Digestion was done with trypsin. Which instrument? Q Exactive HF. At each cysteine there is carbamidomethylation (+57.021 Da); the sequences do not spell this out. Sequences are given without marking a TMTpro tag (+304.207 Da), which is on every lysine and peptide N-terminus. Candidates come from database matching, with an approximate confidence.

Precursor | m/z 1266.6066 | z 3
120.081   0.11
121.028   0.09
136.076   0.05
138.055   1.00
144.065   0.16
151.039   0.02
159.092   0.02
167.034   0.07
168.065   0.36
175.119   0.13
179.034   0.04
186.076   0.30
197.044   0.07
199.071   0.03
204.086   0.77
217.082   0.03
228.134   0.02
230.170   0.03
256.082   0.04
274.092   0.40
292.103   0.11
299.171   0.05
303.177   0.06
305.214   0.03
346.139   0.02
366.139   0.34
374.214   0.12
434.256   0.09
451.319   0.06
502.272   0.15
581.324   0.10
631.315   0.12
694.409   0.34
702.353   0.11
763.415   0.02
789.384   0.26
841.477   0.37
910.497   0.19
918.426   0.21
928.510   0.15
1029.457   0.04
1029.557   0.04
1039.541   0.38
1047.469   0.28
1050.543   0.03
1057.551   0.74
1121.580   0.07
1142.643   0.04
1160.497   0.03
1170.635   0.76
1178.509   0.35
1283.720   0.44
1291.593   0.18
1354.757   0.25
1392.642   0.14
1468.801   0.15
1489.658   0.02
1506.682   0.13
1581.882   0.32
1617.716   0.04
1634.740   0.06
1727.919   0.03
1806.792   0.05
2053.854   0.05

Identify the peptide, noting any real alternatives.
1. EFIFSELLANLYSCGDQNTLMEESAEQAQR | 0.99

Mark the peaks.
120.081 = immonium F, 136.076 = immonium Y, 175.119 = y(1), 199.071 = SE-H2O internal, 217.082 = SE internal, 228.134 = NL internal, 299.171 = LAN internal, 303.177 = y(2), 305.214 = cleaved tag, 374.214 = y(3), 434.256 = b(1), 502.272 = y(4), 581.324 = b(2), 631.315 = y(5), 694.409 = b(3), 702.353 = y(6), 789.384 = y(7), 841.477 = b(4), 910.497 = b(5)-H2O, 918.426 = y(8), 928.510 = b(5), 1029.457 = y(9)-H2O, 1029.557 = a(6), 1039.541 = b(6)-H2O, 1047.469 = y(9), 1057.551 = b(6), 1142.643 = a(7), 1160.497 = y(10)-H2O, 1170.635 = b(7), 1178.509 = y(10), 1283.720 = b(8), 1291.593 = y(11), 1354.757 = b(9), 1392.642 = y(12), 1468.801 = b(10), 1489.658 = y(13)-NH3, 1506.682 = y(13), 1581.882 = b(11), 1617.716 = y(14)-NH3, 1634.740 = y(14), 1727.919 = b(12)-NH3, 1806.792 = y(16), 2053.854 = y(18)